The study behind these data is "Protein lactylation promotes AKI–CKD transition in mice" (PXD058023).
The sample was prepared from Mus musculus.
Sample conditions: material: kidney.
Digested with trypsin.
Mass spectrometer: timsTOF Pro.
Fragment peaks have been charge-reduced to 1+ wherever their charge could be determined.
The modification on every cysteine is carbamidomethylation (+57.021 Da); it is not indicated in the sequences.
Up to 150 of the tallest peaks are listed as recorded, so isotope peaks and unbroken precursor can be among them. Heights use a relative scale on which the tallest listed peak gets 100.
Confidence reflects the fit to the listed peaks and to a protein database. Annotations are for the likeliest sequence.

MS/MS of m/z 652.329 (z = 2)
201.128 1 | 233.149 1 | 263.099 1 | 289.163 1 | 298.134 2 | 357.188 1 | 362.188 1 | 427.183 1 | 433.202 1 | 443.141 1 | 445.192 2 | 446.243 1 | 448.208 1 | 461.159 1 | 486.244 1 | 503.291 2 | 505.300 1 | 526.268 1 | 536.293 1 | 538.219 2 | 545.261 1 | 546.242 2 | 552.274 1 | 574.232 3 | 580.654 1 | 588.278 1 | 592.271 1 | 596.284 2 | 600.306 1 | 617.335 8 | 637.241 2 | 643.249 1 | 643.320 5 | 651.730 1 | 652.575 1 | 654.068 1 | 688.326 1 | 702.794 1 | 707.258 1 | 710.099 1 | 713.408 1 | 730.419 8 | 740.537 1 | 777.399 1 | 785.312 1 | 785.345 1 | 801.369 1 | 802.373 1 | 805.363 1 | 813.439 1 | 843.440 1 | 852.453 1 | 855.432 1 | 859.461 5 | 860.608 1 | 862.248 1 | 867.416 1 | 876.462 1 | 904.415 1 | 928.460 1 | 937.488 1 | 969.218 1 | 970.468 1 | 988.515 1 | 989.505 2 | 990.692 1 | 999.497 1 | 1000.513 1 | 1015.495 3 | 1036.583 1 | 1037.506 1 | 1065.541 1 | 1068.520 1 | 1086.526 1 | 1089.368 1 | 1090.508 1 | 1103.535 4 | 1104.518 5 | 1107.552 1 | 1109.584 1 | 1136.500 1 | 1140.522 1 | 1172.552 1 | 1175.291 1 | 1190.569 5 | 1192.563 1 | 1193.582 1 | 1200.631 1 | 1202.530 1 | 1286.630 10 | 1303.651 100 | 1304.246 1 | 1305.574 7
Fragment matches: 289.16 [y2+ +NR] | 503.29 [y3+ +K(+86.04)] | 617.34 [y4+ +N] | 730.42 [y5+ +I] | 859.46 [y6+ +E] | 988.52 [y7+ +E] | 1103.54 [y8+ +D] | 552.27 [y8++] | 1190.57 [y9+ +S] | 445.19 [b4+] | 574.23 [b5+ +E] | 801.37 [b7+ +IN] | 1015.50 [b8+ +K(+86.04)] | 600.31 [y4-NH3+] | 713.41 [y5-NH3+] | 486.24 [y7-NH3++] | 1086.53 [y8-NH3+] | 1172.55 [y9-H2O+] | 298.13 [b3-H2O+] | 427.18 [b4-H2O+] | 546.24 [a5+] | 643.32 [prec-H2O++] | 1303.65 [prec+] | 802.37 [b7+ M+1]
ID: ISDEEINK(+86.04)NR (0.90)
PTMs: hydroxyisobutyrylation on K8 | Calculated mass: 1302.6416 Da | Bonds covered: 8 of 9 | Protein match: Solute carrier family 12 member 3 (Slc12a3, P59158) | Protein positions: 922-931 | Organism: Mus musculus